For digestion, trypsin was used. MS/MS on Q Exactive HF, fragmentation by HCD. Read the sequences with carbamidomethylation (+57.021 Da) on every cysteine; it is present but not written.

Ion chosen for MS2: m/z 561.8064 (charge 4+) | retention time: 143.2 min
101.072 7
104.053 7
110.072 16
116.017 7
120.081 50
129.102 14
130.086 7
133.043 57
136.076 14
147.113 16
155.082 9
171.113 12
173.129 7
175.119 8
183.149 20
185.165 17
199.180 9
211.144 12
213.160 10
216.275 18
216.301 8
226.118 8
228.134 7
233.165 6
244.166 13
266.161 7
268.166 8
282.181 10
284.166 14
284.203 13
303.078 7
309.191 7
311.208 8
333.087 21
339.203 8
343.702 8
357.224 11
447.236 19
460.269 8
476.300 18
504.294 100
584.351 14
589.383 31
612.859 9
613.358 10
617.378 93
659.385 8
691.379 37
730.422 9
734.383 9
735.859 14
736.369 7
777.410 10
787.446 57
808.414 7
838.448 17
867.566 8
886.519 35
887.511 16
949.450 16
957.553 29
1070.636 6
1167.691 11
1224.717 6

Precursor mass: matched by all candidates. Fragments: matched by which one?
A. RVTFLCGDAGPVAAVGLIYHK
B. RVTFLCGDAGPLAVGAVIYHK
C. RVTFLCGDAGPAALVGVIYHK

B fits best. b and y ions matched in the spectrum: 15 for A, 18 for B and 15 for C.

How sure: 99%
Ions assigned:
mz,ion
110.072,immonium H
120.081,immonium F
129.102,y1-18
130.086,y1-17
133.043,immonium C(cam)
136.076,immonium Y
147.113,y1
155.082,int. GP
171.113,int. AV
183.149,int. PL-28
185.165,int. VI-28
211.144,int. PL
213.160,int. VI
226.118,int. AGP
228.134,int. AVG
266.161,y2-18
268.166,int. GPL
282.181,int. PLA
309.191,b5(2+)
333.087,int. CGD
339.203,int. AGPL
357.224,b3
447.236,y3
476.300,a4
504.294,b4
584.351,y11(2+)
589.383,a5
612.859,y12(2+)
613.358,y12(2+)+i
617.378,b5
659.385,y5
730.422,y6
777.410,b6
787.446,y7
886.519,y8
949.450,b8
957.553,y9
1070.636,y10
1167.691,y11
1224.717,y12